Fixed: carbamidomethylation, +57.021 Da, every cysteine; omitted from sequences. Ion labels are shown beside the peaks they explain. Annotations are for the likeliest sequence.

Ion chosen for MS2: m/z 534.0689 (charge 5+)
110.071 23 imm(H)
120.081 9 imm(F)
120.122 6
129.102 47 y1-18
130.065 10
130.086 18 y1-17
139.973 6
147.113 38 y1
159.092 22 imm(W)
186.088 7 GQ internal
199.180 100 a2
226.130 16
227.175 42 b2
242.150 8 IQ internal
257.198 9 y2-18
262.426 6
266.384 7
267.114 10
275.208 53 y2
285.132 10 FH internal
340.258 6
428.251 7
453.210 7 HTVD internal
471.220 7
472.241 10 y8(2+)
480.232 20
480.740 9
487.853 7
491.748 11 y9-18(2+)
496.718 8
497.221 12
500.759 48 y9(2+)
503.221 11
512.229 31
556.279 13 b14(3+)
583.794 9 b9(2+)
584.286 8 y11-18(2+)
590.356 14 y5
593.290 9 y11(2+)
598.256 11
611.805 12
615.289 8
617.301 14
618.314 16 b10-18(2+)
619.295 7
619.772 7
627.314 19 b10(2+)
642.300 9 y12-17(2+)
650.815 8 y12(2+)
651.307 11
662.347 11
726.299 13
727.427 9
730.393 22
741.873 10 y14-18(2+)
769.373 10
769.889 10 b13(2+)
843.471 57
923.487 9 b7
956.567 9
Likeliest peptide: LIQFHFHWGSLDGQGSEHTVDKK (0.99)
PTMs: none
Calculated monoisotopic mass: 2665.3037 Da
Precursor error: +1.6 ppm
Bond coverage: 12 of 22
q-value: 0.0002
From protein: Carbonic anhydrase 2 (CA2, P00918)
Location: 90-112

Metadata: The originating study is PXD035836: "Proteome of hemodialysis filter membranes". Species: Homo sapiens. Protease used: trypsin. Fragmentation mode: HCD.